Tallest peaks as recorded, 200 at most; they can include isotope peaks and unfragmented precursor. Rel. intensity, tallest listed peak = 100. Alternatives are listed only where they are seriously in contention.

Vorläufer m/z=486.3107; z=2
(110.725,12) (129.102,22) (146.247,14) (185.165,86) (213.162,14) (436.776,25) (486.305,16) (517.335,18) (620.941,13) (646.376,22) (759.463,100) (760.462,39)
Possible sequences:
* VILEKEIK [very high]
Elemental formula: C45H82N10O13 | Calculated monoisotopic mass: 970.6063 Da | Mass error: +0.6 ppm | Backbone bonds with an ion: 4 of 7 | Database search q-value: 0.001 | Source protein: 4-hydroxy-3-methylbut-2-enyl diphosphate reductase (ispH, A0A2A5TA71) | Location: 478-485 | Measured neutral mass: 970.607 Da
Peak annotations: y6 759.463, a2 185.165, y6 iso1 760.462, y7 2+ 436.776, y1-H2O 129.102, y5 646.376, y4 517.335, b2 213.162

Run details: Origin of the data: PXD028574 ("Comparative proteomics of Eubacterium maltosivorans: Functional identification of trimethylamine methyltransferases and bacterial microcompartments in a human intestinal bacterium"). The sample was taken from Eubacterium maltosivorans. Experimental condition: material: cells; medium: basal medium with 2.5 g/L peptone and 2.5 g/L yeast extract; treatment: carnitine; dose: 20 mM; time: late exponential phase. Digestion: trypsin. Instrument: Orbitrap Exploris 480 (fragmentation by HCD).